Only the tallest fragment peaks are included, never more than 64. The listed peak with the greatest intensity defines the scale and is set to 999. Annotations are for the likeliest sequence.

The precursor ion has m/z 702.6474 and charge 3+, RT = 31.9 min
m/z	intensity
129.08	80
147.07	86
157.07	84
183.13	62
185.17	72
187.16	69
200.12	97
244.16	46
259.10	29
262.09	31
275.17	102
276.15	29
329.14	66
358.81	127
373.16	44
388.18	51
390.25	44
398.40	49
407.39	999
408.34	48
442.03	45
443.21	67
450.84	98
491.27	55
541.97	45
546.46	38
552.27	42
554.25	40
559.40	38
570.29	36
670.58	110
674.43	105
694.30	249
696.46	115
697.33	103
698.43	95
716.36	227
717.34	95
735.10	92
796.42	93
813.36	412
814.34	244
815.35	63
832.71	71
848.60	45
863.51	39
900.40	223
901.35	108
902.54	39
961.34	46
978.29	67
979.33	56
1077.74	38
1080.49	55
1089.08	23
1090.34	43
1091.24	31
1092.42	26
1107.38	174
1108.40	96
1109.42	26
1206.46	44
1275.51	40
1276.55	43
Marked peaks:
y1 +Q: 147.07
y2 +D: 262.09
y3 +K: 390.25
y6 +PQT: 716.36
y6++: 358.81
y7 +P: 813.36
y7++: 407.39
y8 +S: 900.40
y8++: 450.84
b2 +AQ: 200.12
b3 +E: 329.14
b4 +N: 443.21
b9: 978.29
b10 +E: 1107.38
b10++: 554.25
b11 +V: 1206.46
y1-H2O: 129.08
y3-NH3: 373.16
y7-NH3: 796.42
b2-NH3: 183.13
b9-NH3: 961.34
b10-NH3: 1090.34
b12-H2O: 1275.51
y6 M+1: 717.34
y7 M+1: 814.34
y8 M+1: 901.35
b10-NH3 M+1: 1091.24
b10 M+1: 1108.40
Proposed peptide: AQENYEGGEEVSPPQTKDQ (prob. 0.99)
Modified residues: none
Molecular formula: C87H132N24O37
Calculated monoisotopic mass: 2104.9185 Da
Error: +0.9 ppm
Explained intensity: 62%
Source protein: Ubiquitin specific peptidase 9, X chromosome (Usp9x, G3UZS3)
Organism: Mus musculus
Measured neutral mass: 2104.920 Da
Order taken from the database: A1-Q2, Y5-E9, P14-T16

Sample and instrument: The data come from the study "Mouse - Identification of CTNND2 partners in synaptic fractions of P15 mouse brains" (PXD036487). The sample derives from Mus musculus. The sample: strain: Swiss; material: brain synaptic membrane fraction; time: postnatal day 15. The protein sample was treated with trypsin for digestion. MS2 spectra: HCD, acquired on Orbitrap Fusion. The fragment scans are low resolution (about ±0.5 m/z).